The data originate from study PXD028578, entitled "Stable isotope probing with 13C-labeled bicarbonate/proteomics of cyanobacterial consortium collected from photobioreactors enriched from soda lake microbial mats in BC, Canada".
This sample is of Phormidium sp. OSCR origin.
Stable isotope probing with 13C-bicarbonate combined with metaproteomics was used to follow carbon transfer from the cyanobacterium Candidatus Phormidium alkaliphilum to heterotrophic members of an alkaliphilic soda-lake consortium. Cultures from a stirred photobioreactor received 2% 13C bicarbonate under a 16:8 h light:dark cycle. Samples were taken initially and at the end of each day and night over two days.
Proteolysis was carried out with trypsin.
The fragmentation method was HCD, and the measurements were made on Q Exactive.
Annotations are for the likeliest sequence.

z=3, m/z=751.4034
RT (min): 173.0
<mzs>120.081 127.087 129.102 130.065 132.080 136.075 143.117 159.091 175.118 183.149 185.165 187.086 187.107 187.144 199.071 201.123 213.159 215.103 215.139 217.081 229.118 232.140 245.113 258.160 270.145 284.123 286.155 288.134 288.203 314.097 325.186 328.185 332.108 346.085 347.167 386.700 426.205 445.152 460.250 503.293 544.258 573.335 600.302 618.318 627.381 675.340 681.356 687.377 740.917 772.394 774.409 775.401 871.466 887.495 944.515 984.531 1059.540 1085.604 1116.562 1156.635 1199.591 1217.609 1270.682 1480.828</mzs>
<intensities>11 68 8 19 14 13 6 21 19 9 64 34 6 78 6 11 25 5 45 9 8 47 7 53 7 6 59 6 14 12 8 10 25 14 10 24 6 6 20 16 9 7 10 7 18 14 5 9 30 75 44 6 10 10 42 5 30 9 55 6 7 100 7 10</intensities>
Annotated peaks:
175.118: y1
288.203: y2
627.381: y5
1085.604: y9
1156.635: y10
1270.682: y11
1480.828: y13
740.917: y13++
215.139: b2
544.258: b5
187.144: a2
Potential peptides:
1) TLVDDDIPLNAGC(+57.02)LKPLEIR | good
Elemental formula: C98H166N26O32S | Explained intensity: 18% | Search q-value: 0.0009 | Precursor neutral mass: 2251.188 Da | Order taken from the database: T1-L2, V3-D5, D6-I7, P8-L9, G12-K15, P16-E18